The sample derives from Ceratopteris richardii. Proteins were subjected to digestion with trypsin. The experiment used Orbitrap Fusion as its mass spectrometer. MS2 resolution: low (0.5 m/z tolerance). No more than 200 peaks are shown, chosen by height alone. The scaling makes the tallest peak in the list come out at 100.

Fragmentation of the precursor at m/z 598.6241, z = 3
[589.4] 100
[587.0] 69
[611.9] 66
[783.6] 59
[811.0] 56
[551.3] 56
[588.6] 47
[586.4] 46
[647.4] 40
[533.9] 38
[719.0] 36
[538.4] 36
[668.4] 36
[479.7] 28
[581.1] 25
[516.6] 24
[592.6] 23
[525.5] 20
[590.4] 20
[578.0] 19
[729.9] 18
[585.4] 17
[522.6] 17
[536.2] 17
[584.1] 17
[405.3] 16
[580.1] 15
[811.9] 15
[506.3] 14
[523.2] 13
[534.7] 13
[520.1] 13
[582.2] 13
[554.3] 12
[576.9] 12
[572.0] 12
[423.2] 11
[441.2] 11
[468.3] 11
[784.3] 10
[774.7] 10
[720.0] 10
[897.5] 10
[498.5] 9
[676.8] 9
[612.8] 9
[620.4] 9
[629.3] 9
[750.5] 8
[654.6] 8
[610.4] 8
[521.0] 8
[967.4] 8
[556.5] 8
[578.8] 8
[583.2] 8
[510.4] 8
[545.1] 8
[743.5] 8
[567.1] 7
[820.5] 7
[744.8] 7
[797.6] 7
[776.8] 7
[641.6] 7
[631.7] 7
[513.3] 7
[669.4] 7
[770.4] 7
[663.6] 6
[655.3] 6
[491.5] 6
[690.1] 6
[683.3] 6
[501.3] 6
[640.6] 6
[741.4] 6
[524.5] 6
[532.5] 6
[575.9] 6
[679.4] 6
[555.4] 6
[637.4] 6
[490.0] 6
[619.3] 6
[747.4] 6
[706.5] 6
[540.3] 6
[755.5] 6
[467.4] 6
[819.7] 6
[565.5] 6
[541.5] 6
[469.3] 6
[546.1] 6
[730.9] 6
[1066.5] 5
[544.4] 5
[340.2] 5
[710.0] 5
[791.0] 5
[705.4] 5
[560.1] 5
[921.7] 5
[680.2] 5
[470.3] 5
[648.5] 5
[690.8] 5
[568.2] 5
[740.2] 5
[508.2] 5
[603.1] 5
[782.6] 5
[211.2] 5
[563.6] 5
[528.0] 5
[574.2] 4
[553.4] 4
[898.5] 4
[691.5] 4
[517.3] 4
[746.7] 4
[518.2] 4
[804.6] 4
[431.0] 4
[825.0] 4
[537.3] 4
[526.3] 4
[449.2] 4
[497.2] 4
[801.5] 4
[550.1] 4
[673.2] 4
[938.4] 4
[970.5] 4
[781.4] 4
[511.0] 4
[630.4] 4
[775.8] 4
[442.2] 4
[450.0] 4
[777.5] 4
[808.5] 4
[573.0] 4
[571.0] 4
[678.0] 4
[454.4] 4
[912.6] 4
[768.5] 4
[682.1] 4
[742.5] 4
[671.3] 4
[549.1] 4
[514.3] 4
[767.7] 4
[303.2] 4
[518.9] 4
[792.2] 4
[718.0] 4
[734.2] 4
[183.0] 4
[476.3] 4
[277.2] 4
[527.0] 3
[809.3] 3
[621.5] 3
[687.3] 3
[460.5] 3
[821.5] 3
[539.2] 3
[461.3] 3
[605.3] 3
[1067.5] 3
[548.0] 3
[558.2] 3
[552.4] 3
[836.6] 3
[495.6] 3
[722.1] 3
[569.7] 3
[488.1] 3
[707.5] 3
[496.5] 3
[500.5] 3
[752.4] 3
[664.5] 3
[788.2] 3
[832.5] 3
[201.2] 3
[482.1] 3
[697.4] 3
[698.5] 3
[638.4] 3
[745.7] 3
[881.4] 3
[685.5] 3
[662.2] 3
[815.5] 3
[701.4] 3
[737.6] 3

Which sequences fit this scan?
EVETLFHEFGHALQH, probability 98%

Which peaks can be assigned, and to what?
405.3 [y7 2+] | 441.2 [b4-H2O] | 442.2 [b4-H2O M+1] | 468.3 [y4] | 479.7 [y12 3+] | 538.4 [y9 2+] | 554.3 [b5-H2O] | 586.4 [b10-H2O 2+] | 592.6 [parent-H2O 3+] | 605.3 [y5] | 611.9 [y10 2+] | 668.4 [y11 2+] | 719.0 [y12 2+] | 783.6 [y13 2+] | 811.0 [b14-H2O 2+] | 938.4 [y8]